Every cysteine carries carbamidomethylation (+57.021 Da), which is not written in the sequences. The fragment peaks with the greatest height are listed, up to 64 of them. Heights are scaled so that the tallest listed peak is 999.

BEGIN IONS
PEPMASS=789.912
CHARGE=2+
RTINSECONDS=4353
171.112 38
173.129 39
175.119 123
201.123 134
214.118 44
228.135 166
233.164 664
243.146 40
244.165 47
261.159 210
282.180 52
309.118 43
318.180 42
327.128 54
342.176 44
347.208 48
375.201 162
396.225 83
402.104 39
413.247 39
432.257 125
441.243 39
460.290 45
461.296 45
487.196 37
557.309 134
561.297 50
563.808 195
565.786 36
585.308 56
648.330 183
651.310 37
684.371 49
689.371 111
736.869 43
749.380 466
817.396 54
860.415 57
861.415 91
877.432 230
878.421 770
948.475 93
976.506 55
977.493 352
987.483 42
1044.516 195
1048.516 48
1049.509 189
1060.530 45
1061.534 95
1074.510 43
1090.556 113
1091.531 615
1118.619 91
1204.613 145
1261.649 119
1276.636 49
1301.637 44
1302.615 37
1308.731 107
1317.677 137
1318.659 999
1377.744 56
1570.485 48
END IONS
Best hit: FIGGLNVQ[Deamidated]TSESGLR
Posterior probability: 95%
Also possible: none found
Mods: deamidation on Q8; Formula: C68H111N19O24; Calculated mass: 1577.8049 Da; Matched intensity: 65%; Bonds covered: 11 of 14; Protein match: Heterogeneous nuclear ribonucleoprotein A0 (HNRNPA0, Q13151); Residues: 10-24; Taxon: Homo sapiens; Measured neutral mass: 1577.809 Da; Order taken from the database: F1-I2, S12-L14
Assignments:
175.119  y1
432.257  y4
561.297  y5
648.330  y6
749.380  y7
878.421  y8
977.493  y9
1091.531  y10
1204.613  y11
1261.649  y12
1318.659  y13
261.159  b2
318.180  b3
375.201  b4
860.415  y8-H2O
1074.510  y10-NH3
1301.637  y13-NH3
243.146  b2-H2O
585.308  b6-NH3
684.371  b7-NH3
233.164  a2
347.208  a4
171.112  internal IG
214.118  internal NV
228.135  internal LN
342.176  internal GGLN

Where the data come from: The sample derives from Homo sapiens. Experimental condition: strain: NB4; material: cells; medium: RPMI-1640; method: label-free nanoLC-MS/MS, Q Exactive, Top10 HCD. For these spectra the fragmentation method was HCD.